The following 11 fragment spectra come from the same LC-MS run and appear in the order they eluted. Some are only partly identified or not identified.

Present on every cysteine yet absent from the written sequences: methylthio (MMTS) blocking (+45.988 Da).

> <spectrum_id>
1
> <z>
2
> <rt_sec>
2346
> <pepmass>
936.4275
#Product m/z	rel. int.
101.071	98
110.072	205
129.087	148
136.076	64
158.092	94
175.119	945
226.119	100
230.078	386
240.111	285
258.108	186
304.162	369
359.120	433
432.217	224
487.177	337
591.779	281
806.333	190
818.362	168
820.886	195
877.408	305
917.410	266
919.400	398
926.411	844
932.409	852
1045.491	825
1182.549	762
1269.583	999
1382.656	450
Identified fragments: 175.119 = y1+ +R, 304.162 = y2+ +E, 818.362 = y6+, 932.409 = y7+ +N, 1045.491 = y8+ +L, 1182.549 = y9+ +H, 591.779 = y9++, 1269.583 = y10+ +S, 1382.656 = y11+ +L, 877.408 = y14++ +NEQ, 230.078 = b2+ +DN, 359.120 = b3+ +E, 487.177 = b4+ +Q, 158.092 = y1-NH3+, 926.411 = prec-NH3++, 258.108 = int. EQ, 101.071 = imm Q, 110.072 = imm H
Interpretation: DNEQLSHLNQEQEER selected as M+3, secure

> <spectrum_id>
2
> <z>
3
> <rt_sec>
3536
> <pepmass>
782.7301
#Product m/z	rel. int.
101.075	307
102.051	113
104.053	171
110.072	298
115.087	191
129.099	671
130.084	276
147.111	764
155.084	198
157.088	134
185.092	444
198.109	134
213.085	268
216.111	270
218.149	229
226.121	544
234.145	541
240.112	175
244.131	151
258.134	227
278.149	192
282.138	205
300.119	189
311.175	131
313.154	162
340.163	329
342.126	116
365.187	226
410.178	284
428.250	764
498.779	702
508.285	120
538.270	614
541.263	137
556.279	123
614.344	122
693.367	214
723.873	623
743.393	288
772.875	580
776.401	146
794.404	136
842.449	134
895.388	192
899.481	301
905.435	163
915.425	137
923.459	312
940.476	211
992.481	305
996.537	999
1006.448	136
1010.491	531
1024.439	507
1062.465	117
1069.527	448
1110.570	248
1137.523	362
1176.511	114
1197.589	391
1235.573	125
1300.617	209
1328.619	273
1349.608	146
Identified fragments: 147.111 = y1+ +K, 218.149 = y2+ +A, 614.344 = y6+, 743.393 = y7+ +E, 842.449 = y8+ +V, 899.481 = y9+ +G, 996.537 = y10+ +P, 498.779 = y10++, 1110.570 = y11+ +N, 776.401 = y15++, 508.285 = b5+, 693.367 = b7+ +NA, 794.404 = b8+ +T, 923.459 = b9+ +E, 1010.491 = b10+ +S, 905.435 = b9-H2O+, 992.481 = b10-H2O+, 915.425 = b18-NH3++, 340.163 = int. PQN, 110.072 = imm H
Interpretation: TLHGVNATESPQNPGVEDAPIAK selected as M+1, secure

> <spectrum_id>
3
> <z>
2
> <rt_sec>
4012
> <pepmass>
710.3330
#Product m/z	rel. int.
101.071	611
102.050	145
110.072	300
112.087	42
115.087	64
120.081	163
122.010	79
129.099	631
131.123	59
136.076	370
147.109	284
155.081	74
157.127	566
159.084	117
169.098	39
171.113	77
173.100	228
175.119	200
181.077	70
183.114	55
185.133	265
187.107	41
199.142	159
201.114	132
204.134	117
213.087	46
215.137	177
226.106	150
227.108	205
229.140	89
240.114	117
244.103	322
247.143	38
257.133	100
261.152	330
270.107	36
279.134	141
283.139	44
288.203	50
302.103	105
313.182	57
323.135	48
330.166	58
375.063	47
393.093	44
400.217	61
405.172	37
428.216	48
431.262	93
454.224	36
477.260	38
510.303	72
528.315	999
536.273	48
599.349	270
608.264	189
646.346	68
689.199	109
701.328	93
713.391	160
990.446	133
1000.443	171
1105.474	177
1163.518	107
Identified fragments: 204.134 = y2+ +GK, 261.152 = y3+ +G, 431.262 = y5+ +GL, 528.315 = y6+ +P, 599.349 = y7+ +A, 713.391 = y8+ +N, 990.446 = y10+ +CQ, 1105.474 = y11+ +D, 313.182 = b3+ +ALQ, 428.216 = b4+ +D, 187.107 = y2-NH3+, 608.264 = y12-H2O++, 400.217 = a4+, 283.139 = int. NAP, 101.071 = imm Q
Interpretation: ALQDCQNAPGLGGK selected as M+2, secure

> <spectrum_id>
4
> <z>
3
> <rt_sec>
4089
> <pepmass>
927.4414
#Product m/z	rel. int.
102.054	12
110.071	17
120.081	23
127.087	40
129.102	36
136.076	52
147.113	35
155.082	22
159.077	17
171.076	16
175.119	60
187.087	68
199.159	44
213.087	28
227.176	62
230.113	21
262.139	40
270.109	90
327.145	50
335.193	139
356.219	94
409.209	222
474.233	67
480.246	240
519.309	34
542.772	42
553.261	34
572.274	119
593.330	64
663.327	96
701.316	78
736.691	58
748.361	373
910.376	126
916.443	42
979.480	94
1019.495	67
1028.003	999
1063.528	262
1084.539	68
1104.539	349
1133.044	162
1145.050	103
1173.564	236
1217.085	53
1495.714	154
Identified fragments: 175.119 = y1+ +R, 979.480 = y18++, 1028.003 = y19++ +P, 1063.528 = y20++ +A, 1145.050 = y21++ +Y, 1173.564 = y22++ +G, 155.082 = b2+ +GP, 270.109 = b3+ +D, 1019.495 = y19-NH3++, 127.087 = a2+, 102.054 = imm E, 136.076 = imm Y
Interpretation: GPDYGYAPPPARPSEPSYGYAPQQGR selected as M+2, probable

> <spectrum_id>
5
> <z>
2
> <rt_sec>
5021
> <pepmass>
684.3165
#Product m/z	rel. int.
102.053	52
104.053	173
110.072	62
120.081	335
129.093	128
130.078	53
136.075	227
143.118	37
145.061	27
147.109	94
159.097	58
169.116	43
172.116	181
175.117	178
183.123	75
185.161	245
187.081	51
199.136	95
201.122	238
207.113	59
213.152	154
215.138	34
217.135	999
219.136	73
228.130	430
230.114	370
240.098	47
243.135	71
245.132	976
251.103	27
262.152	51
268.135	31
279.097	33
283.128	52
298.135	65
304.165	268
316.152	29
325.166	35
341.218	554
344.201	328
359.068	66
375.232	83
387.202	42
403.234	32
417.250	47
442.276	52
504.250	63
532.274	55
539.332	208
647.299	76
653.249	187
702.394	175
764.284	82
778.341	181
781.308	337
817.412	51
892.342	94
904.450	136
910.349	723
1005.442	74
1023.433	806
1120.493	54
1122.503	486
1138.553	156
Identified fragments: 175.117 = y1+ +R, 262.152 = y2+ +S, 504.250 = y4+ +QN, 653.249 = y5+ +C, 781.308 = y6+ +Q, 910.349 = y7+ +E, 1023.433 = y8+ +I, 1122.503 = y9+ +V, 245.132 = b2+ +ML, 344.201 = b3+ +V, 764.284 = y6-NH3+, 892.342 = y7-H2O+, 217.135 = a2+, 215.138 = int. IE-CO, 243.135 = int. IE, 104.053 = imm M
Interpretation: MLVIEQCQNSR selected as M+1, secure

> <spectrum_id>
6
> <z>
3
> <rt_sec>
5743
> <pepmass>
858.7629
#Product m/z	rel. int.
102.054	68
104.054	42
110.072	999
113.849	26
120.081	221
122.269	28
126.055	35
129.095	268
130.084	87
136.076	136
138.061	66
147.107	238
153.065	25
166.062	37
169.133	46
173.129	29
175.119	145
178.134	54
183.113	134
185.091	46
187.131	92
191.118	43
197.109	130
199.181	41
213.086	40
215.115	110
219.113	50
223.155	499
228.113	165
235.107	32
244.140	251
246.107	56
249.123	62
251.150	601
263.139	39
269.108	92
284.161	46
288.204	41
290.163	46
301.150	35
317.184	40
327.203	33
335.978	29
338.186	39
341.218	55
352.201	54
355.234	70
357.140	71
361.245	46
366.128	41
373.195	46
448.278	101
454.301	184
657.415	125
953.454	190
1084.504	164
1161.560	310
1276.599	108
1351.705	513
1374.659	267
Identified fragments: 361.245 = y3+ +TLK, 448.278 = y4+ +S, 1351.705 = y12+, 1161.560 = y21++, 251.150 = b2+ +HL, 352.201 = b3+ +T, 953.454 = b9+, 1084.504 = b10+ +M, 223.155 = a2+, 185.091 = int. PD-CO, 213.086 = int. PD, 246.107 = int. ASS, 269.108 = int. MH, 301.150 = int. TQA, 104.054 = imm M, 110.072 = imm H, 120.081 = imm F
Interpretation: HLTQASSIDMHPDFQTTTLSTLK selected as M+2, probable

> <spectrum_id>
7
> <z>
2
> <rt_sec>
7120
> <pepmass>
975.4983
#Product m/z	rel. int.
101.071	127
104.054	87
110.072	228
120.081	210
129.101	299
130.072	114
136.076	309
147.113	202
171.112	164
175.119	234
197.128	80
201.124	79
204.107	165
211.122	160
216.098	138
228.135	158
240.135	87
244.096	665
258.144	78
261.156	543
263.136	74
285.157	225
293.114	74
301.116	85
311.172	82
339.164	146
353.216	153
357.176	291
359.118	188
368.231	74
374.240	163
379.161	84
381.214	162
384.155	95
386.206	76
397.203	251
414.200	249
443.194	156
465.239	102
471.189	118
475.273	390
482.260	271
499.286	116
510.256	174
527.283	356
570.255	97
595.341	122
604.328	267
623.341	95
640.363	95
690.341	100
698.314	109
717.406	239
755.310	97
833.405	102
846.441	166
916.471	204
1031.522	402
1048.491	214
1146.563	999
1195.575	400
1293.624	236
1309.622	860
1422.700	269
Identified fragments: 147.113 = y1+ +K, 261.156 = y3+ +GG, 374.240 = y4+ +I, 604.328 = y6+ +ET, 717.406 = y7+ +L, 846.441 = y8+ +E, 1031.522 = y10+ +GQ, 1146.563 = y11+ +N(+0.98), 1309.622 = y12+ +Y, 1422.700 = y13+ +L, 833.405 = y15++ +NE, 171.112 = b2+ +IG, 527.283 = b5+ +LNE, 640.363 = b6+ +L, 129.101 = y1-H2O+, 381.214 = b4-NH3+, 510.256 = b5-NH3+, 623.341 = b6-NH3+, 499.286 = a5+, 228.135 = int. LN, 285.157 = int. GLN, 301.116 = int. N(+0.98)GQ, 339.164 = int. LNE-H2O, 357.176 = int. LNE, 414.200 = int. GLNE, 101.071 = imm Q, 136.076 = imm Y
Interpretation: IGLNELYN(+0.98)GQELETIGGK selected as M+1, probable

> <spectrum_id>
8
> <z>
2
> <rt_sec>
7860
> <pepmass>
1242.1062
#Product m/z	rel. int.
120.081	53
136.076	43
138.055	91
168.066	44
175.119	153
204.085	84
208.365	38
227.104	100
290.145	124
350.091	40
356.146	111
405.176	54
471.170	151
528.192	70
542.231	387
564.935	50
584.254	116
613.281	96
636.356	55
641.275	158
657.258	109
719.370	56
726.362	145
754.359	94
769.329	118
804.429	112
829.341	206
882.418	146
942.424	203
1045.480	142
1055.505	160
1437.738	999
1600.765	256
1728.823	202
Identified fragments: 175.119 = y1+ +R, 290.145 = y2+ +D, 405.176 = y3+ +D, 542.231 = y4+ +H, 657.258 = y5+ +D, 829.341 = y7+ +TA, 942.424 = y8+ +L, 1055.505 = y9+ +L, 1437.738 = y13+, 719.370 = y13++, 584.254 = b5+, 641.275 = b6+ +G, 754.359 = b7+ +I, 882.418 = b8+ +Q, 1045.480 = b9+ +Y, 613.281 = a6+, 726.362 = a7+, 227.104 = int. PE, 356.146 = int. PEE, 471.170 = int. PEED, 528.192 = int. PEEDG, 136.076 = imm Y
Interpretation: LPEEDGIQYPATLLLTADHDDR selected as M+1, secure

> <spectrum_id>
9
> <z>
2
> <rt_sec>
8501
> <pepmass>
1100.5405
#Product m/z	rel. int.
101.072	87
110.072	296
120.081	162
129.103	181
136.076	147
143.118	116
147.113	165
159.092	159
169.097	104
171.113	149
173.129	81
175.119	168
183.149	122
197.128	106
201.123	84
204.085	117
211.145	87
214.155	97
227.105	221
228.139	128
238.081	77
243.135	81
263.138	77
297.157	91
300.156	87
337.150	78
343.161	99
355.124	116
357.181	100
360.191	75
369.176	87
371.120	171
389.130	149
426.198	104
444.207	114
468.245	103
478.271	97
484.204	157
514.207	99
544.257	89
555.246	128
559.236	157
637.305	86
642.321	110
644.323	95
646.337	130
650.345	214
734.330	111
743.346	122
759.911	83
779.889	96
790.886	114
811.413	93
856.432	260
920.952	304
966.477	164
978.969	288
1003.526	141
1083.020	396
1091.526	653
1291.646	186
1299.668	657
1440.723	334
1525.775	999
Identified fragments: 147.113 = y1+ +K, 637.305 = y5+, 1003.526 = y9+, 1299.668 = y12+ +PAQ, 650.345 = y12++, 1525.775 = y14+ +PE, 920.952 = y17++ +SDL, 171.113 = b2+ +AV, 300.156 = b3+ +E, 357.181 = b4+ +G, 444.207 = b5+ +S, 559.236 = b6+ +D, 129.103 = y1-H2O+, 811.413 = y15-NH3++, 426.198 = b5-H2O+, 143.118 = a2+, 297.157 = int. PAQ, 389.130 = int. EGSD, 101.072 = imm Q
Interpretation: AVEGSDLPEPAQGPVIIDCLK selected as M+3, probable

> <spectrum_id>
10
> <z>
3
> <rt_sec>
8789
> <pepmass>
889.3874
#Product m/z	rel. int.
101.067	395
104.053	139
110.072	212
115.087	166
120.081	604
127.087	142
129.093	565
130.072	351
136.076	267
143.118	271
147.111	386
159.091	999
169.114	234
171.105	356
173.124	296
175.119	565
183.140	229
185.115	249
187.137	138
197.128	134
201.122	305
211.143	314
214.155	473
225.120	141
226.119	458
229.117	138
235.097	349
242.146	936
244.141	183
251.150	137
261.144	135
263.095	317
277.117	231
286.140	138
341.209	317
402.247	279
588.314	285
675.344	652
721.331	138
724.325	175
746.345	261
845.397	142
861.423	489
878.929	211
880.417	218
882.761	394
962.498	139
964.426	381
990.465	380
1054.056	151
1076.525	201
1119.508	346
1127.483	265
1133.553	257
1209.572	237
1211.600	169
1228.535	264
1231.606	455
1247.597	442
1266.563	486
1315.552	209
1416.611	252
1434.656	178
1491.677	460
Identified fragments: 175.119 = y1+ +R, 402.247 = y3+ +LN, 588.314 = y5+ +AD, 675.344 = y6+ +S, 861.423 = y7+ +W, 990.465 = y8+ +E, 1119.508 = y9+ +E, 1266.563 = y10+ +F, 1491.677 = y12+ +PQ, 746.345 = y12++, 286.140 = y5-NH3++, 104.053 = imm M, 120.081 = imm F, 159.091 = imm W
Interpretation: ANQGPGMSMNWPQFEEWSADLNR selected as M+1, outside chance; AN(+0.98)QGPGMSMNWPQFEEWSADLNR, outside chance; ANQGPGMSMN(+0.98)WPQFEEWSADLNR, outside chance

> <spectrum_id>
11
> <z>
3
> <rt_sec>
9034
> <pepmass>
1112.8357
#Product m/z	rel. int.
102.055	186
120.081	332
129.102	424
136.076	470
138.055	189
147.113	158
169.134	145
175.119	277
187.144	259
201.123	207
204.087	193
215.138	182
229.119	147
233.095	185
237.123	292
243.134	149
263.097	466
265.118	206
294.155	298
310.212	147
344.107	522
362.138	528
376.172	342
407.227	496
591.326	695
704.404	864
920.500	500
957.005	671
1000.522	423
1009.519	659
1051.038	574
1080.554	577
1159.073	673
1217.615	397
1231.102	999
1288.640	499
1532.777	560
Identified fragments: 175.119 = y1+ +R, 1009.519 = y9+, 1080.554 = y10+ +A, 1217.615 = y11+ +H, 1288.640 = y12+ +A, 957.005 = y18++, 1000.522 = y19++ +S, 1051.038 = y20++ +T, 1159.073 = y22++ +TD, 1231.102 = y24++ +GS, 362.138 = b3+ +MET, 233.095 = a2+, 215.138 = int. LT, 243.134 = int. IE, 310.212 = int. PVI, 102.055 = imm E, 136.076 = imm Y
Interpretation: METYCNSGSTDTSPVIESVAHALTSTAPYTR selected as M+1, probable

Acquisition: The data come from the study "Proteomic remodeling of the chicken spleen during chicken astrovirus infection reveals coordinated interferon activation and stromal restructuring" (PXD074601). Organism(s): Gallus gallus. The study asks how chicken astrovirus infection, linked to white chick syndrome, changes the spleen proteome. Twenty-one-day-old specific-pathogen-free White Leghorn chickens were orally infected with the virus or given PBS, and spleens taken 4 days later were compared by label-free quantitative proteomics and integrated with earlier RNA-seq data. The sample: strain: specific-pathogen-free White Leghorn; material: spleen; time: 4 days post-infection. The enzyme used for digestion was trypsin. Instrument = Q Exactive.